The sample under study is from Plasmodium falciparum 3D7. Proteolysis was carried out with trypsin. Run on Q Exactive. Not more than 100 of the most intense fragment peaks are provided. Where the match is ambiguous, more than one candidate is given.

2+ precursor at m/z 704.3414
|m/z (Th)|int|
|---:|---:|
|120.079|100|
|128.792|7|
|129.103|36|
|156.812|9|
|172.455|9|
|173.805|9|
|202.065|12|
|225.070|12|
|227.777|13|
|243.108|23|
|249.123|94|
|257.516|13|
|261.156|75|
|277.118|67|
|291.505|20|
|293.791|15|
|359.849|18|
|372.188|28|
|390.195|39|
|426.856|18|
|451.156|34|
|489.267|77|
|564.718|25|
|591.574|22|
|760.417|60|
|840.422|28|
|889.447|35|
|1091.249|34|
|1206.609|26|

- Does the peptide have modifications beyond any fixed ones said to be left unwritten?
  Modifications to report: none.

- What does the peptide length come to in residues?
  The peptide is 12 residues long.

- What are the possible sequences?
  FENQEGTIVENK [confident]

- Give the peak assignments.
  - imm(F), 120.079
- a(2), 249.123
- y(4), 489.267
- y(2), 261.156
- b(2), 277.118
- y(7), 760.417
- y(3), 390.195
- y(1)-H2O, 129.103
- y(8), 889.447
- y(3)-H2O, 372.188
- internal NQ, 243.108

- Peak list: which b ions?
  b2.

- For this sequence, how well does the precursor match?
  The m/z should be 704.3412 in theory, so the error is +0.3 ppm.